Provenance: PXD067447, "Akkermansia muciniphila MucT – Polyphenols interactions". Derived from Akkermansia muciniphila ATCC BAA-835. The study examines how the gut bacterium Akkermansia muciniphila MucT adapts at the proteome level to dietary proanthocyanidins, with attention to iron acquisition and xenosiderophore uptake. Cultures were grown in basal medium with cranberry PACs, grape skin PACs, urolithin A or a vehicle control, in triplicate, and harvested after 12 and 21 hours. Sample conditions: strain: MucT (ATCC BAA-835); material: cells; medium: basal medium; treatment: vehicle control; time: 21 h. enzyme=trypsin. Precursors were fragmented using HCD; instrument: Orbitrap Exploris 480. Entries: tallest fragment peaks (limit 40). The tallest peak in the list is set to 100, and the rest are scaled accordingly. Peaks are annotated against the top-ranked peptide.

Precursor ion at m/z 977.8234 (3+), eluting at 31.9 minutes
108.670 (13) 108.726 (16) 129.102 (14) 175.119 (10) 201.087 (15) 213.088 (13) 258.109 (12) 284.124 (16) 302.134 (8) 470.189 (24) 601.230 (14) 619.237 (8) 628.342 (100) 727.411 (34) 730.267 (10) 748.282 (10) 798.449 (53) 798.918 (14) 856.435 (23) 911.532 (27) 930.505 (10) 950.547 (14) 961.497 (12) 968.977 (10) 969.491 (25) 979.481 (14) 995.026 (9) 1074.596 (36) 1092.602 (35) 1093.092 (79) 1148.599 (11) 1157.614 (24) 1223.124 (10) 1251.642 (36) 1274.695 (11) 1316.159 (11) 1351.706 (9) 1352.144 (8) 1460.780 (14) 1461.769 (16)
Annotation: 175.119 = y1 +R | 628.342 = y5 | 727.411 = y6 +V | 798.449 = y7 +A | 911.532 = y8 +L | 1074.596 = y9 +Y | 1460.780 = y13 | 302.134 = b3 +ETA | 619.237 = b6 +EGM | 748.282 = b7 +E | 1148.599 = y21-NH3++ | 213.088 = b2-H2O | 284.124 = b3-H2O | 470.189 = b5-H2O | 601.230 = b6-H2O | 730.267 = b7-H2O | 201.087 = internal-AE | 258.109 = internal-EQ
Interpretation: ETAEGMEPVEAAQKGETVYLAVPEQVR (90%)
Mods: none; Formula: C126H203N33O45S; Theoretical neutral mass: 2930.4332 Da; Explained intensity: 50%; Backbone bonds with an ion: 10 of 26; Source protein: Peptidase U32 (Amuc_1288, B2URM8); Species: Akkermansia muciniphila; Neutral mass: 2930.448 Da